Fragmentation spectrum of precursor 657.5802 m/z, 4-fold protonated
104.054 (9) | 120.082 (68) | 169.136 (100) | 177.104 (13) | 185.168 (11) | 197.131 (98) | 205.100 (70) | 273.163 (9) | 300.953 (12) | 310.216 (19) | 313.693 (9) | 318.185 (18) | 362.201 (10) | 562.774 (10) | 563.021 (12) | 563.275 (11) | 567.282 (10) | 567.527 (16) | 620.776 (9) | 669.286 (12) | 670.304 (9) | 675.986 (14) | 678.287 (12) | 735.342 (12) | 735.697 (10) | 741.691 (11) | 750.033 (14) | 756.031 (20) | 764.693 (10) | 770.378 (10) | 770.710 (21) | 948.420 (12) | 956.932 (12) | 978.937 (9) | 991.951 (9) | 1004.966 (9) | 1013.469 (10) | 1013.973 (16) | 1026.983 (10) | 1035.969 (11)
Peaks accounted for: 313.693 y5++; 678.287 y11++; 770.710 y20+++; 205.100 b2; 318.185 b3; 362.201 y6-NH3++; 669.286 y11-H2O++; 991.951 y17-H2O++; 177.104 a2; 310.216 int. LPV; 104.054 imm. M; 120.082 imm. F
Candidates, best first:
  FGLPVITATQMLDSMEENPRPTR, carrying an aluminium ion in place of three protons (+23.958 Da) at an undetermined site (doubtful)
Measured neutral mass: 2626.292 Da

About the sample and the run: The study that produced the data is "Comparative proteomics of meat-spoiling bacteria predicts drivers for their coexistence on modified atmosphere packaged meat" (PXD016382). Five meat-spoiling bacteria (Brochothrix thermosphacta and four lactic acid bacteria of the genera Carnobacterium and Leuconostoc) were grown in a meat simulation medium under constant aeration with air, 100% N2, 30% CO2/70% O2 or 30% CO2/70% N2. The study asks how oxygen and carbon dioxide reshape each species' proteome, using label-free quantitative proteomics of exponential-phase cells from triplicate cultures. Protease for the digest: trypsin. Spectra were acquired by HCD fragmentation; the instrument was Q Exactive HF-X.